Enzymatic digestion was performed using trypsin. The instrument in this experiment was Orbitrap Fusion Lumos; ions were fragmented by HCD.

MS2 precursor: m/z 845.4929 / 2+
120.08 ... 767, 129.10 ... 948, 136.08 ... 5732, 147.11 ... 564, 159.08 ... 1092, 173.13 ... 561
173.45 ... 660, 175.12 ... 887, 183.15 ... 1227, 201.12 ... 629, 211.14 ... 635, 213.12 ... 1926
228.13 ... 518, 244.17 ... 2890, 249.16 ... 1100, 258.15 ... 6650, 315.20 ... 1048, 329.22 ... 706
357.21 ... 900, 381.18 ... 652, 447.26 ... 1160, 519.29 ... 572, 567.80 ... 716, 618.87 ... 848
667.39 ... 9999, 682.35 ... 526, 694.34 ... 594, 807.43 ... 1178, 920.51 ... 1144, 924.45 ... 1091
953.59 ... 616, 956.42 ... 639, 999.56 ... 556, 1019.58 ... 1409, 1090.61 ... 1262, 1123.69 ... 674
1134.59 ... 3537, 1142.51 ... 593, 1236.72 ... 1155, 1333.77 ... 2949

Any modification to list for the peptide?
Negative.

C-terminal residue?
Lysine, symbol K.

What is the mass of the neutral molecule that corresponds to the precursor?
It is 1688.971 Da, since (m/z − 1.00728) × 2 gives that value.

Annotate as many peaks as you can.
y1 +K	147.11
y2 +P	244.17
y3 +A	315.20
y12	1236.72
y12^2+	618.87
y13 +P	1333.77
y13^2+	667.39
b2 +TG	159.08
b3 +V	258.15
b4 +V	357.21
y1-H2O	129.10
a4	329.22
internal-PPAD	381.18

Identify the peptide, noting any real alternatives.
TGVVPPADVDVILVAPK - firm

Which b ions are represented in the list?
b2, b3 and b4.